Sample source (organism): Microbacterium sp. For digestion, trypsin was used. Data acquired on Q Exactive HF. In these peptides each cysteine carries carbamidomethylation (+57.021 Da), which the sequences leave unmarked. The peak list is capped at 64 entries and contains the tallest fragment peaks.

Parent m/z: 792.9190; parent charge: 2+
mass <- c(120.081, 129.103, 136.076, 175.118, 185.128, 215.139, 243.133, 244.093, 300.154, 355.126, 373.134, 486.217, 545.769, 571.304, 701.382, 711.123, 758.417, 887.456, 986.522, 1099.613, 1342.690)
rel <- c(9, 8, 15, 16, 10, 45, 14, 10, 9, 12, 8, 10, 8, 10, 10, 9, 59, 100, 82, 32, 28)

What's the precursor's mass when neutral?
1583.823 Da, where the mass equals 2 times (m/z − 1.00728).

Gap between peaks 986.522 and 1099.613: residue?
The difference is 113.091, which corresponds to leucine or isoleucine (L/I), residue mass 113.084.

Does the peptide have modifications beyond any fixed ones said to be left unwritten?
No, nothing to report.

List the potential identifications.
#1 LEGDALVEGVQDALR, probability 99%

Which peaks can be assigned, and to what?
| m/z | ion |
|---|---|
| 175.118 | y1+ |
| 185.128 | internal AL |
| 215.139 | a2+ |
| 243.133 | b2+ |
| 244.093 | internal QD |
| 300.154 | b3+ |
| 373.134 | internal EGDA |
| 486.217 | b5+ |
| 758.417 | y7+ |
| 887.456 | y8+ |
| 986.522 | y9+ |
| 1099.613 | y10+ |
| 1342.690 | y13+ |